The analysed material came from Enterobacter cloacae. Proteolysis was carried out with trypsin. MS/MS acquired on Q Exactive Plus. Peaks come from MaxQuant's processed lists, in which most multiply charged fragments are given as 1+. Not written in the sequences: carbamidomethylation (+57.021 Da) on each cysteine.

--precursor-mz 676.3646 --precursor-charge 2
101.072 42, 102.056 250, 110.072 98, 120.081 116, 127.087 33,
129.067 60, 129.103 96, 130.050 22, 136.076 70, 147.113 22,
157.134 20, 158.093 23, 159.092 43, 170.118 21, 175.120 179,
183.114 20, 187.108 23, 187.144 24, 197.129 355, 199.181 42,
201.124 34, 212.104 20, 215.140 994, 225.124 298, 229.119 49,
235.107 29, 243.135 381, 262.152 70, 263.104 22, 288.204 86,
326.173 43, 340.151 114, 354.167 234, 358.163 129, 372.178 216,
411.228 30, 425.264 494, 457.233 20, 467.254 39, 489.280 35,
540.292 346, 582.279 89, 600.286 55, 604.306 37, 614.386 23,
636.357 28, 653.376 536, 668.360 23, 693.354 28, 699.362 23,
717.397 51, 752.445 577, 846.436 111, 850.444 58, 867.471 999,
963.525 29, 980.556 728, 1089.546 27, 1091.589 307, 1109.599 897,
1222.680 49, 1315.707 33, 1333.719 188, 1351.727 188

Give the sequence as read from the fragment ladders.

The 2+ precursor at m/z 676.3646 corresponds to a neutral mass of 1350.715 Da.

y ions, from the C-terminus, starting at water plus a proton (19.018):
y1 175.120: +156.102 = R
y2 288.204: +113.084 = L/I
y3 425.264: +137.060 = H
y4 540.292: +115.028 = D
y5 653.376: +113.084 = L/I
y6 752.445: +99.069 = V
y7 867.471: +115.026 = D
y8 980.556: +113.085 = L/I
y9 1109.599: +129.043 = E
y10 1222.680: +113.081 = L/I
Difference between MH+ and the last y ion: 129.04 = E

Reading from the N-terminal end, the b series starts at a proton (1.007):
b2 243.135: +242.128 = a gap (could be E + L/I, or K + N, in either order)
b3 372.178: +129.043 = E
b5 600.286: +228.108 = a gap (could be D + L/I, or E + V, or M + P, in either order)
b6 699.362: +99.076 = V

The matched peptide reads EIELDVLDHLR and has a calculated mass of 1350.714 Da. Note that the steps do not separate L from I.

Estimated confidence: very high, 99%
Interpreted peaks: a1 (102.056), Imm-H (110.072), y1-NH3 (158.093), y1 (175.120), internal-LD-CO (201.124), a2 (215.140), b2-H2O (225.124), internal-LD (229.119), b2 (243.135), y2 (288.204), internal-ELD-H2O (340.151), b3-H2O (354.167), internal-ELD (358.163), b3 (372.178), y3 (425.264), internal-ELDV (457.233), b4-H2O (467.254), y4 (540.292), b5-H2O (582.279), b5 (600.286), y5 (653.376), b6 (699.362), y6 (752.445), y7-NH3 (850.444), y7 (867.471), y8-NH3 (963.525), y8 (980.556), y9-H2O (1091.589), y9 (1109.599), y10 (1222.680), p (1351.727)